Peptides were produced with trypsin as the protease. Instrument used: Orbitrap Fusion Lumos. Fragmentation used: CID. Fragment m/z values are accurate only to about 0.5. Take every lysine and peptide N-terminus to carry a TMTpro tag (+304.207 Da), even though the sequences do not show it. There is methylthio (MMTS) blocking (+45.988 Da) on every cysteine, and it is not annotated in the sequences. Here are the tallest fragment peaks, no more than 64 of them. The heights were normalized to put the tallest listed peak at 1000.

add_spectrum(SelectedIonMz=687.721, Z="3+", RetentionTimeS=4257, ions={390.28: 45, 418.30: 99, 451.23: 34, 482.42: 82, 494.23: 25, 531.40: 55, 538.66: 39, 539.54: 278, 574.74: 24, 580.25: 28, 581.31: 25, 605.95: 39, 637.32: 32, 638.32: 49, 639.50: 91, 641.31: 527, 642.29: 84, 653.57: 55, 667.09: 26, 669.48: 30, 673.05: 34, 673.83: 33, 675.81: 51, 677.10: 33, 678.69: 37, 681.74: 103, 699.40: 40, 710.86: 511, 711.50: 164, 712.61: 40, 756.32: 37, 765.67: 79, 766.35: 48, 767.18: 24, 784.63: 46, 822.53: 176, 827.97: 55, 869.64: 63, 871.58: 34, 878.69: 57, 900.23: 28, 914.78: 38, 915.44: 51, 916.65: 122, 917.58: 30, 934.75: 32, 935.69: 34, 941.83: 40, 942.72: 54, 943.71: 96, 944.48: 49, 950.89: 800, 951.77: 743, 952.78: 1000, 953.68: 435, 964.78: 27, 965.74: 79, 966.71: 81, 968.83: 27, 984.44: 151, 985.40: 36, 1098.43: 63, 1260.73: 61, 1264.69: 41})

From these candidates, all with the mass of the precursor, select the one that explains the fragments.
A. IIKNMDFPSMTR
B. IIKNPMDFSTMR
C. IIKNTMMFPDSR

Final answer: B, IIKNPMDFSTMR.

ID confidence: almost certain
Peak annotations:
494.23	y4
641.31	y5
756.32	y6
984.44	y8
1098.43	y9
822.53	y11++
418.30	b1
531.40	b2
482.42	b3++
539.54	b4++
653.57	b6++
710.86	b7++
784.63	b8++
827.97	b9++
878.69	b10++
681.74	precursor-H2O+++
642.29	y5 M+1
985.40	y8 M+1